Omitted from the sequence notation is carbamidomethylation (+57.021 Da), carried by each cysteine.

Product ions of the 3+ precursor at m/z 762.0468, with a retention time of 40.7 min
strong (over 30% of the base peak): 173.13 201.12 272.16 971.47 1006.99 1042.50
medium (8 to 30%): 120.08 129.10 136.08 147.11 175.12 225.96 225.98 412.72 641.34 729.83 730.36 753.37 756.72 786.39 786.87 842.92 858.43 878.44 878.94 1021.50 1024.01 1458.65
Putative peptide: SIAAGEALLNEGHYGAPEVTER
Match confidence: fairly high
PTMs: none
Mass error: +2.4 ppm
Specificity: one end was not made by the enzyme
Residues the ladder does not order: S1-I2, G5-E6, N10-H13, G15-E21
Fragment annotation:
a2: 173.13
y18^2: 971.47
b2: 201.12
y20^2: 1042.50
y19^2: 1006.99
b3: 272.16
y16^2 isotope: 878.94
y1: 175.12
y16^2: 878.44
y14^2: 786.39
y9: 1021.50
y13^2: 729.83
y15^2: 842.92
imm Y: 136.08
y8: 858.43
y13: 1458.65

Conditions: Taxonomy: Scophthalmus maximus. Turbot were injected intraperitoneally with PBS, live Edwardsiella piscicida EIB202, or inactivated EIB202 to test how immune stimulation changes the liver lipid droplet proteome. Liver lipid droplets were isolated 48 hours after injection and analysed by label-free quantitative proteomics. Sample conditions: material: liver lipid droplets; time: 48 hours post-injection; treatment: PBS injection (control). enzyme=trypsin. Instrument used: Q Exactive HF. Fragmentation used: HCD.